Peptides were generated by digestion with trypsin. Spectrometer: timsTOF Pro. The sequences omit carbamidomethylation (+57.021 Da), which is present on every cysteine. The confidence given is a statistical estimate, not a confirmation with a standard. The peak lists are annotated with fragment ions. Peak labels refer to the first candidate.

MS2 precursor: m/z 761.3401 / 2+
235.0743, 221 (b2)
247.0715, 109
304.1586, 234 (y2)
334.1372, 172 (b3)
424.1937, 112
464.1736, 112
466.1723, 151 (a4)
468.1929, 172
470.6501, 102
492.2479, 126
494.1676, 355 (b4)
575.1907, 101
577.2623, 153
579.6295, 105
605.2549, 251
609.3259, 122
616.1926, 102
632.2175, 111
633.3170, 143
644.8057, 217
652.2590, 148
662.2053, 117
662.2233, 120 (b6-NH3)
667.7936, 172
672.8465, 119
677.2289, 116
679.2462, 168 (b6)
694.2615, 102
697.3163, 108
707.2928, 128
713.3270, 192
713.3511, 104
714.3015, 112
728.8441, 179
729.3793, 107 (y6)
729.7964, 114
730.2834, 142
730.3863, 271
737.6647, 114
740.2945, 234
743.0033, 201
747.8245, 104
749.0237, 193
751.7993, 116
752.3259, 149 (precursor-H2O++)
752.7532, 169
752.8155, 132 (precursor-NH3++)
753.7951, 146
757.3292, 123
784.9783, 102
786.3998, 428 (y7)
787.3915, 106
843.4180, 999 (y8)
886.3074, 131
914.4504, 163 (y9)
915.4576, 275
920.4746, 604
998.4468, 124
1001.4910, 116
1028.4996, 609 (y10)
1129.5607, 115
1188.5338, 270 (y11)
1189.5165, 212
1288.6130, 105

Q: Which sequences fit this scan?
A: SM(ox)VCNAGGPTNLER - confident

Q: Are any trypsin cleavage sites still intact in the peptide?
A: No, none.

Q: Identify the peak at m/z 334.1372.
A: m/z 334.1372, ion b3, the first 3 residues (SMV), charge 1+.